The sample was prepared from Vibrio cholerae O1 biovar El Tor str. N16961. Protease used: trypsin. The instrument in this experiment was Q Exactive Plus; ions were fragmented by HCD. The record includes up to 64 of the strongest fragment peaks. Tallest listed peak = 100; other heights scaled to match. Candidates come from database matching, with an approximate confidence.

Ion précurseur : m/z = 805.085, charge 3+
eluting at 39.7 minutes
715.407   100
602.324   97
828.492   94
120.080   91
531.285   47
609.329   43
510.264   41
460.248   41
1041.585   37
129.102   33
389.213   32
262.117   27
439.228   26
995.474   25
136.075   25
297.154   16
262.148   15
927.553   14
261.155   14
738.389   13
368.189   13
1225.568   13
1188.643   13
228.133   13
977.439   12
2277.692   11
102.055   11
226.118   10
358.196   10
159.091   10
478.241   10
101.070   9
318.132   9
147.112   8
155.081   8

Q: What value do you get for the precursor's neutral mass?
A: First m/z − 1.00728, then × 3: 2412.233 Da.

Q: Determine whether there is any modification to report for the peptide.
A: No, none.

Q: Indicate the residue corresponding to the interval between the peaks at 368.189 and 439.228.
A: Observed 71.039, residue mass 71.037, matched to alanine (A).

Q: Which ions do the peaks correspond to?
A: Q immonium (101.07); E immonium (102.06); F immonium (120.08); y1-H2O (129.10); y1 (147.11); b2 (155.08); b3 (226.12); y2 (261.16); internal FN (262.12); b4 (297.15); b5 (368.19); y4 (389.21); b6 (439.23); y5 (460.25); b7 (510.26); y6 (531.29); y7 (602.32); b8 (609.33); y8 (715.41); y9 (828.49); y10 (927.55); b11 (995.47); b13 (1225.57)

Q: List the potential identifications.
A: GPAAAAAVEEQTEFNVILAAAGANK
Est. probability: 0.99

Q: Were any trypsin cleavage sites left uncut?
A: No missed sites.

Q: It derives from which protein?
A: Large ribosomal subunit protein bL12 (rplL, Q9KV31), residues 42 to 66.